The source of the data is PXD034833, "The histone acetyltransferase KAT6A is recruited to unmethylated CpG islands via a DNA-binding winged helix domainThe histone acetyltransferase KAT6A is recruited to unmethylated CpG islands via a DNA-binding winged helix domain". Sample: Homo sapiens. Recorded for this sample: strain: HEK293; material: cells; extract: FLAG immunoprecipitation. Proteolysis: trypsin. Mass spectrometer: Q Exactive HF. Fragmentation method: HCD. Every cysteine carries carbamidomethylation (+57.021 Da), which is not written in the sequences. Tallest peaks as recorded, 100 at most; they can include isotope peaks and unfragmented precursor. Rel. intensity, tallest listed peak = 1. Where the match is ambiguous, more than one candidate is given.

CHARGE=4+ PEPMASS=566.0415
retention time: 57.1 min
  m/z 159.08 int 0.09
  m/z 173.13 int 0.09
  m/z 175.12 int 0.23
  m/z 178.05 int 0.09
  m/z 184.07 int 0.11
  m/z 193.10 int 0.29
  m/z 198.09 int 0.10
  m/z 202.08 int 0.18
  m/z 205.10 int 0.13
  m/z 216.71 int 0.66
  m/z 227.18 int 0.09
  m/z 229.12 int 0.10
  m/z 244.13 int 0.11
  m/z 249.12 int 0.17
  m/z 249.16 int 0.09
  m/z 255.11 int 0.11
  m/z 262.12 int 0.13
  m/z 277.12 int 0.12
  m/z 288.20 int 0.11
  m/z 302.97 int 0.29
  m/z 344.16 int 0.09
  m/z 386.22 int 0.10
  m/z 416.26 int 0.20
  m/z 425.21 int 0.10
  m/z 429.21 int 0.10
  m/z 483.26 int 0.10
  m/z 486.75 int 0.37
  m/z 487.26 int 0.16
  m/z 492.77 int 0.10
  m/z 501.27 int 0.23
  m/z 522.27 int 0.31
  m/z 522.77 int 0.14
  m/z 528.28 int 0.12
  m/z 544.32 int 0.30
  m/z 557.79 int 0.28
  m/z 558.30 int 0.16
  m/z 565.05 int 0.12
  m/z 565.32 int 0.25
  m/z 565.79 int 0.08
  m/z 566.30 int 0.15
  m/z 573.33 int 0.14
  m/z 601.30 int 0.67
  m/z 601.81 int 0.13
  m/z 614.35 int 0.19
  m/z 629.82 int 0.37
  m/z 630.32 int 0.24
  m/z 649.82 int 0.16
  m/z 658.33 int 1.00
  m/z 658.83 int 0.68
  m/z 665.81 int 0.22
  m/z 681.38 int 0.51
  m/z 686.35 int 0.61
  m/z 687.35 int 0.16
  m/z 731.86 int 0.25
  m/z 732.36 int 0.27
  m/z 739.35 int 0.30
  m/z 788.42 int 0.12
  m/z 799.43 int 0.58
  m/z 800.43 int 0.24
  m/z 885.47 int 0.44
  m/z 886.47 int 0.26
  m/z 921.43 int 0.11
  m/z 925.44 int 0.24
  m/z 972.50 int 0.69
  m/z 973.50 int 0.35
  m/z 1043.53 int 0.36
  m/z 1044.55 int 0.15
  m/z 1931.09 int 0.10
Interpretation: GQKDVSALFGGSAASGFHQQLR
Certainty: very strong
Mods: none
Elemental formula: C98H153N31O31
Calculated mass: 2260.1349 Da
Precursor error: +0.9 ppm
Intensity explained: 69%
Neutral mass: 2260.137 Da
Fragment annotation: 159.08 int(SA) | 175.12 y(1) | 184.07 int(GGS-H2O) | 202.08 int(GGS) | 244.13 int(KD) | 262.12 int(FGG) | 288.20 y(2) | 416.26 y(3) | 429.21 b(4) | 486.75 y(8)(2+) | 487.26 y(8)(2+) M+1 | 522.27 y(9)(2+) | 522.77 y(9)(2+) M+1 | 528.28 b(5) | 544.32 y(4) | 557.79 y(10)(2+) | 558.30 y(10)(2+) M+1 | 601.30 y(11)(2+) | 601.81 y(11)(2+) M+1 | 629.82 y(12)(2+) | 630.32 y(12)(2+) M+1 | 649.82 y(13)-NH3(2+) | 658.33 y(13)(2+) | 658.83 y(13)(2+) M+1 | 681.38 y(5) | 686.35 b(7) | 687.35 b(7) M+1 | 731.86 y(14)(2+) | 732.36 y(14)(2+) M+1 | 788.42 y(15)(2+) | 799.43 b(8) | 800.43 b(8) M+1 | 885.47 y(7) | 886.47 y(7) M+1 | 972.50 y(8) | 973.50 y(8) M+1 | 1043.53 y(9)